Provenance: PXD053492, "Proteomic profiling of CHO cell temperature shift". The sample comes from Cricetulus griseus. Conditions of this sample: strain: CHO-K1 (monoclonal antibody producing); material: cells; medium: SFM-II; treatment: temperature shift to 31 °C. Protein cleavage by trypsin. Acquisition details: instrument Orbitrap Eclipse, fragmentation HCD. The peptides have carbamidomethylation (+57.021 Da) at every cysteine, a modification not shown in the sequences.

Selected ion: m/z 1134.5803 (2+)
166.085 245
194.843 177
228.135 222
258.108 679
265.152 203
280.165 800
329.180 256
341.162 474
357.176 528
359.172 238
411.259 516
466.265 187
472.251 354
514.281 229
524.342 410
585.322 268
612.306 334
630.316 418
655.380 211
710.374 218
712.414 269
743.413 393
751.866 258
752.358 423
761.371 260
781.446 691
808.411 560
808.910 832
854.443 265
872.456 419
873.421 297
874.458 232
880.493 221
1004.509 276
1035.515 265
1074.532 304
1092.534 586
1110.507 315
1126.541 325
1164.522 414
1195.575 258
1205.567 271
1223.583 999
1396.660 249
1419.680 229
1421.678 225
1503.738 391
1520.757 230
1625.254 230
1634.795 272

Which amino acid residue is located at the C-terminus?
Phenylalanine, symbol F.

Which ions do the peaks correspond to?
* 166.085 = y1
* 265.152 = y2
* 359.172 = b3
* 472.251 = b4
* 630.316 = b6
* 743.413 = b7
* 872.456 = b8
* 1035.515 = b9
* 1092.534 = b10
* 1223.583 = b11
* 1419.680 = b13
* 1520.757 = b14
* 341.162 = b3-H2O
* 612.306 = b6-H2O
* 854.443 = b8-H2O
* 1074.532 = b10-H2O
* 1205.567 = b11-H2O
* 1195.575 = a11
* 258.108 = int GEA
* 357.176 = int GEAV
* 411.259 = int PVTL
* 524.342 = int PVTLI

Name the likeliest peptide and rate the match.
1. WTAISALEYGMPVTLIGEAVF | firm

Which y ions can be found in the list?
y1 and y2.

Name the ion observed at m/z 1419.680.
At m/z 1419.680: b13, corresponding to the first 13 residues (WTAISALEYGMPV), charge 1+.

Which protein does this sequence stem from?
6-phosphogluconate dehydrogenase, decarboxylating (Pgd, A0A8C2LHM0), residues 266 to 286 (shared; other genes: 1).

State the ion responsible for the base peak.
That peak, m/z 1223.583, is b11: the first 11 residues (WTAISALEYGM), charge 1+.